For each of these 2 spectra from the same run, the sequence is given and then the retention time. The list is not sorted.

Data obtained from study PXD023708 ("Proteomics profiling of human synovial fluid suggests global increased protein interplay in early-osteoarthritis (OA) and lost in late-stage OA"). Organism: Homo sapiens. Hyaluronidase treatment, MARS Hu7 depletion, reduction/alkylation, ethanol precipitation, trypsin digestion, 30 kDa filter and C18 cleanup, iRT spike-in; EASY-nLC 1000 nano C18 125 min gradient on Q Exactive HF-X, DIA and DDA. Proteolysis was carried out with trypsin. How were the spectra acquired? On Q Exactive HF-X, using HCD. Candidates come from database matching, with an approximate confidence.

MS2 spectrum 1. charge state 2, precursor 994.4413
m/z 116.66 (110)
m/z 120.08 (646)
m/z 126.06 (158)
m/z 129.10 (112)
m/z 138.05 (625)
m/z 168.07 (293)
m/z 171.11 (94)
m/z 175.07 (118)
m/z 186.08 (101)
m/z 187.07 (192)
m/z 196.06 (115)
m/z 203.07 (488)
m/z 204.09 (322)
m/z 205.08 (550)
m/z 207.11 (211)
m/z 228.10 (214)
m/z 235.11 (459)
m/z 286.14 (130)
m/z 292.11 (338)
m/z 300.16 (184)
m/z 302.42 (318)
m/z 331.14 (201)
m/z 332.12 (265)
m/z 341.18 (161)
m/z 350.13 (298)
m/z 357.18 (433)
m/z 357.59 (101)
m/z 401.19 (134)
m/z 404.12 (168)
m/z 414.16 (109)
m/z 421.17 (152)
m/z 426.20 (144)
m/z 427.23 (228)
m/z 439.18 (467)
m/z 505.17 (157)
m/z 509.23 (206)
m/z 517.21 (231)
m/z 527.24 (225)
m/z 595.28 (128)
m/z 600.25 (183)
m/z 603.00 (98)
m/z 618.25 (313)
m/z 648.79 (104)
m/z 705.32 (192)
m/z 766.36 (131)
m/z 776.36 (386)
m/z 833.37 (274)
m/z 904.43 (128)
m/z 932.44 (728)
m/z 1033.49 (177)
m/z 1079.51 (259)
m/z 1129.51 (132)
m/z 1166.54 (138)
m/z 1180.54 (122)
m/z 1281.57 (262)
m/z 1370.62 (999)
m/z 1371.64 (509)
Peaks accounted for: 1370.62 y14; 120.08 F immonium; 205.08 y2; 439.18 y4; 357.18 b4; 292.11 y3; 618.25 b6; 350.13 int(DYA); 517.21 b5; 427.23 int(PGSGK); 331.14 int(IGC(cam)); 187.07 b2; 300.16 b3; 600.25 b6-H2O; 421.17 y4-H2O; 1129.51 y11; 286.14 int(DIG)
Sequence: ADIGC(cam)TPGSGKDYAGVFSDA - secure
RT: 70.4 min

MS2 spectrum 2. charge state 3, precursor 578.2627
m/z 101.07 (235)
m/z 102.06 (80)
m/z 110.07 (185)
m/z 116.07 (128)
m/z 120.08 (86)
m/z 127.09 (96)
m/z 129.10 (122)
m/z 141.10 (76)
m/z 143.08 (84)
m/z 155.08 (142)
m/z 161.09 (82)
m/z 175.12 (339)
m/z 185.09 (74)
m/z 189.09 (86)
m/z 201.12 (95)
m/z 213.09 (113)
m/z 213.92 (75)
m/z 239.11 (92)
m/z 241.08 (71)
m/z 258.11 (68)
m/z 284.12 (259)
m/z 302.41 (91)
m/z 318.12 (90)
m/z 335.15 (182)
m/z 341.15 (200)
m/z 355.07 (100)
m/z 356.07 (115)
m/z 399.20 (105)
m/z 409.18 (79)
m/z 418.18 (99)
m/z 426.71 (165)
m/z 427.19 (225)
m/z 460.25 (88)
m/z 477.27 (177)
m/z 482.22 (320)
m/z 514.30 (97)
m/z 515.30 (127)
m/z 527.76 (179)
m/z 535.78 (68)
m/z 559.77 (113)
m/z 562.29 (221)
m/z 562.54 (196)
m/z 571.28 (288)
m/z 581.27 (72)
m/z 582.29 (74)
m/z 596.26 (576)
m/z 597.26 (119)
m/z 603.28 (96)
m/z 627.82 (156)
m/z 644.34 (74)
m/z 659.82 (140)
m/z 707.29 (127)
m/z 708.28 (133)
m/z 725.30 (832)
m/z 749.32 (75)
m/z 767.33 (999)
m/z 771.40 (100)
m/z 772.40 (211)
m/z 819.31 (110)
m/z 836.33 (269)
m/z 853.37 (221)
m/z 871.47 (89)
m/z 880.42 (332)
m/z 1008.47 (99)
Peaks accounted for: 767.33 b8; 725.30 y5; 596.26 y4; 175.12 y1; 880.42 b9; 482.22 y3; 836.33 y6-NH3; 101.07 Q immonium; 427.19 b4; 853.37 y6; 341.15 int(PGAD); 110.07 H immonium; 335.15 y2; 155.08 int(PG); 708.28 y5-NH3; 707.29 y5-H2O; 399.20 a4; 1008.47 b10; 418.18 y6-H2O++; 127.09 int(PG-CO); 239.11 int(TH); 318.12 y2-NH3; 120.08 F immonium; 189.09 b2; 161.09 a2; 102.06 E immonium; 409.18 b4-H2O; 749.32 b8-H2O; 582.29 int(PGADLQ); 581.27 b6; 258.11 int(QE)
Sequence: STTHPGADLQENFC(cam)R - secure
RT: 28.1 min